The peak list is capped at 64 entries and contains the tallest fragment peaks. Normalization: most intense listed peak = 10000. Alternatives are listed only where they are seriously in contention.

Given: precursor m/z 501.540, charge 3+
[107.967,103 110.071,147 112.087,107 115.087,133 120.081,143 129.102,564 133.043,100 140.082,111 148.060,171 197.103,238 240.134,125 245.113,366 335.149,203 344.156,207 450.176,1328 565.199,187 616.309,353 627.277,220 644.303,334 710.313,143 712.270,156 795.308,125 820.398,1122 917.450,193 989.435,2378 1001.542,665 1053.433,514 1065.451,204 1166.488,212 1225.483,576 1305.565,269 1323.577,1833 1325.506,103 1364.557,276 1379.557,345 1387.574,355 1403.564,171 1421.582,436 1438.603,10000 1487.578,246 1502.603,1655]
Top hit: GRC[+57.0215]GGRM[+15.9949]FDC[+57.0215]RD
Est. probability: 90%
Other candidates: none found
Cleavages seen: 4 of 11
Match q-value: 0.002
Measured neutral mass: 1501.598 Da
Termini: one end was not made by the enzyme
Order not shown by the fragments: G1-R6, C10-D12
Fragment ions:
imm(R-17): 112.087
imm(F): 120.081
imm(C(cam)): 133.043
b2-17: 197.103
y3: 450.176
y4: 565.199
a6: 616.309
b6-17: 627.277
b6: 644.303
y5: 712.270
y6-64: 795.308
b9-64: 989.435
b9: 1053.433
y9-64: 1065.451
y10-64: 1225.483
b11-64: 1305.565
precursor: 1502.603

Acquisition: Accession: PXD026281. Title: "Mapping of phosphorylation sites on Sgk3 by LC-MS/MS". The sample derives from Homo sapiens. Sample conditions: strain: HEK 293T cells (expression host); material: purified recombinant Sgk3 protein; extract: GluC digest. Protease: Glu-C. Instrument for these spectra: Q Exactive. Fragment peaks have been charge-reduced to 1+ wherever their charge could be determined.